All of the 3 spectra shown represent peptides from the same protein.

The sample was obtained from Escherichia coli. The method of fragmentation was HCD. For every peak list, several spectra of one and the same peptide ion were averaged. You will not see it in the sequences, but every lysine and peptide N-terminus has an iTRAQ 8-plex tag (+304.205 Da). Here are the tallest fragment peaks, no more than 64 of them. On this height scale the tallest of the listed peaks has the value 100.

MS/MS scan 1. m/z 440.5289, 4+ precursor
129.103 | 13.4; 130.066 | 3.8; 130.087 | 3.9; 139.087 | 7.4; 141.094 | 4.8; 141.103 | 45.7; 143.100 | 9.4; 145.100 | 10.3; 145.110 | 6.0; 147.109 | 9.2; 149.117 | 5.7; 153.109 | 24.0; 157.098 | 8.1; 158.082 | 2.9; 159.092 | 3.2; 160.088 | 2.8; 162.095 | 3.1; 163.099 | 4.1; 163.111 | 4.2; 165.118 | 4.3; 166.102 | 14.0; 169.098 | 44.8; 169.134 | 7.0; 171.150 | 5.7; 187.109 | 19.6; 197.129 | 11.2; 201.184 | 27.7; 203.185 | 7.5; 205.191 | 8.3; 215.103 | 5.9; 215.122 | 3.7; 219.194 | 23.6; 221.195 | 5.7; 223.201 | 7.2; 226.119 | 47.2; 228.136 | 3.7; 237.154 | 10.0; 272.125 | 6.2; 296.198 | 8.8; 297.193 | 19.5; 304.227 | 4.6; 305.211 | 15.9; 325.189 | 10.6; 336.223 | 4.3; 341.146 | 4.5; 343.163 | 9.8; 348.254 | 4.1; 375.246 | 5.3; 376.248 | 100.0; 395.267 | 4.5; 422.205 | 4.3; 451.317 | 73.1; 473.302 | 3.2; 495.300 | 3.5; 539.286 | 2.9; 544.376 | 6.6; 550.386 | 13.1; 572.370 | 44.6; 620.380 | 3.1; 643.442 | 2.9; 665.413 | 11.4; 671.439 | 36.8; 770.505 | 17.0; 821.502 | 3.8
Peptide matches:
1. APVVVPAGVDVK, 0.99
Annotation: 376.248 [b1]; 451.317 [y1]; 226.119 [internal-PAG]; 572.370 [b3]; 671.439 [b4]; 770.505 [b5]; 305.211 [intact tag]; 550.386 [y2]; 665.413 [y3]; 325.189 [internal-VPAG]; 343.163 [internal-AGVD]; 296.198 [internal-PVV]; 544.376 [a3]; 272.125 [internal-GVD]; 395.267 [internal-PVVV]; 348.254 [a1]; 821.502 [y5]; 228.136 [internal-AGV]; 495.300 [y7^2]; 473.302 [b2]; 643.442 [a4]; 539.286 [internal-PAGVDV]

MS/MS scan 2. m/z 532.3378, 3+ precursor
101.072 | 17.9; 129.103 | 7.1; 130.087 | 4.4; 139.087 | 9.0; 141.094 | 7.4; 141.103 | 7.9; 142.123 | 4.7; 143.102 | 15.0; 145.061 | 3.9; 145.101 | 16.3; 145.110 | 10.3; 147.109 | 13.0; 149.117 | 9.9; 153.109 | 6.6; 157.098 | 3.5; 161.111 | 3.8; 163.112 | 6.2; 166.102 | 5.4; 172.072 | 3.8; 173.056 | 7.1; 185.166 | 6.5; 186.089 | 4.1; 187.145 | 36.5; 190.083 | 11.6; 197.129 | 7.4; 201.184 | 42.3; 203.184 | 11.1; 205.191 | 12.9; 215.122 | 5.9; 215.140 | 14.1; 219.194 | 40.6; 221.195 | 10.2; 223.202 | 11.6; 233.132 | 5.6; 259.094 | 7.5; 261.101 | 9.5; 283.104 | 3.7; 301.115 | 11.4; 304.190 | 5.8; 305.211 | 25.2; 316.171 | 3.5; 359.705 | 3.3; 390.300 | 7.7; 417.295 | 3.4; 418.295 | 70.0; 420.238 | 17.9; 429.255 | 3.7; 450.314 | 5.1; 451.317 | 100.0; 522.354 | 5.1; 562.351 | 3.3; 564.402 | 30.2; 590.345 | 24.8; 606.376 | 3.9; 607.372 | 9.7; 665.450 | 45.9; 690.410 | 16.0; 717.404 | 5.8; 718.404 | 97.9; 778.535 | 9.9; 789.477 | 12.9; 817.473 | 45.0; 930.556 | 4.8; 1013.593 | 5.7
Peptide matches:
1. IN[Deamidated]GQVITIK, 0.99
Annotation: 451.317 [y1]; 718.404 [b4]; 418.295 [b1]; 665.450 [y3]; 817.473 [b5]; 187.145 [internal-IT-CO]; 564.402 [y2]; 305.211 [intact tag]; 590.345 [b3]; 101.072 [Q immonium]; 690.410 [a4]; 215.140 [internal-IT]; 789.477 [a5]; 301.115 [internal-N[Deamidated]GQ]; 778.535 [y4]; 390.300 [a1]; 197.129 [internal-IT-H2O]; 173.056 [internal-N[Deamidated]G]; 1013.593 [b7-H2O]; 930.556 [b6]; 186.089 [internal-GQ]; 145.061 [internal-N[Deamidated]G-CO]; 562.351 [a3]

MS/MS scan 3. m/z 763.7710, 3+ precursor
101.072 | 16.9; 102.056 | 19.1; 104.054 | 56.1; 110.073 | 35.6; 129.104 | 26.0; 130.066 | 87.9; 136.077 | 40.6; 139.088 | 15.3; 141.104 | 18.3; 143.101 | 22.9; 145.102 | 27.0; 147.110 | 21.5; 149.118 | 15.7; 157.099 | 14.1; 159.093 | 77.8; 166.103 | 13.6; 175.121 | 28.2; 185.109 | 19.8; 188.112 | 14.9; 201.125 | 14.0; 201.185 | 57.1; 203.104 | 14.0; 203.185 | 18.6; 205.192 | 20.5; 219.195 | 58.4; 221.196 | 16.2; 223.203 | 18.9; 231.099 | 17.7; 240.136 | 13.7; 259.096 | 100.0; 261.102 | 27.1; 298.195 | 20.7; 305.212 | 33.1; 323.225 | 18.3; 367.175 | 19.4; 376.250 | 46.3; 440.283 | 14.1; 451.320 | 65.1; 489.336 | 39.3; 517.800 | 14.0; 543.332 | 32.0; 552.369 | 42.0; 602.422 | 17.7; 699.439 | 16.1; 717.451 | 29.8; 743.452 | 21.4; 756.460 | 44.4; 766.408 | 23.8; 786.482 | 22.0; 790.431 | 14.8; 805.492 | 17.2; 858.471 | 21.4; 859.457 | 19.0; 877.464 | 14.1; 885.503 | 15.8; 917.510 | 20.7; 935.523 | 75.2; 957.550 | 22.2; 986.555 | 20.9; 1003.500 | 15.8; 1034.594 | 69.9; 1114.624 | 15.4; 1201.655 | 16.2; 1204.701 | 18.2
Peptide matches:
1. ALLN[Deamidated]SMVIGVTEGFTK, 0.99
Annotation: 935.523 [b6]; 1034.594 [b7]; 451.320 [y1]; 104.054 [M immonium]; 376.250 [b1]; 756.460 [y4]; 552.369 [y2]; 489.336 [b2]; 305.212 [intact tag]; 717.451 [b4]; 986.555 [y6]; 917.510 [b6-H2O]; 102.056 [E immonium]; 1204.701 [b9]; 602.422 [b3]; 699.439 [y3]; 885.503 [y5]

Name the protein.
Large ribosomal subunit protein uL6 (rplF, P0AG55).

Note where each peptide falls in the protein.
APVVVPAGVDVK (7-18), INGQVITIK (19-27), ALLNSMVIGVTEGFTK (70-85).

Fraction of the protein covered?
Out of 177 residues, 37; that is 21%.